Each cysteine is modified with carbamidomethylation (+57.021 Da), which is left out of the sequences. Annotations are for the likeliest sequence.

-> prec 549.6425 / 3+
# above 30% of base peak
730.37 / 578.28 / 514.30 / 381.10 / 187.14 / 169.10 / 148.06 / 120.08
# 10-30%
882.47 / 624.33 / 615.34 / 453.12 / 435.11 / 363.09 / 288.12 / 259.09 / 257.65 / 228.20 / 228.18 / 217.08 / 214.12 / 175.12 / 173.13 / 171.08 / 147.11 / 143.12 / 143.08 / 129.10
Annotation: 175.12 y1 +R | 514.30 y4 +PIE | 257.65 y4^2+ | 615.34 y5 +T | 730.37 y6 +D | 120.08 imm. F
Best hit: KVAIFSASIDTPIER
Posterior probability: 90%
Monoisotopic mass: 1645.9039 Da
Precursor error: +1.1 ppm
Cleavages seen: 4 of 14
Protein match: Xaa-pro dipeptidyl-peptidase (CCNA_02237, A0A0H3CBJ5)
Residues: 390-404
Observed mass: 1645.906 Da

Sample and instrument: Organism(s): Caulobacter vibrioides. Experimental condition: strain: NA1000 derivative; material: cells; extract: anti-FLAG co-immunoprecipitation after formaldehyde crosslinking. Proteins were digested with trypsin. Acquisition: HCD on Q Exactive Plus.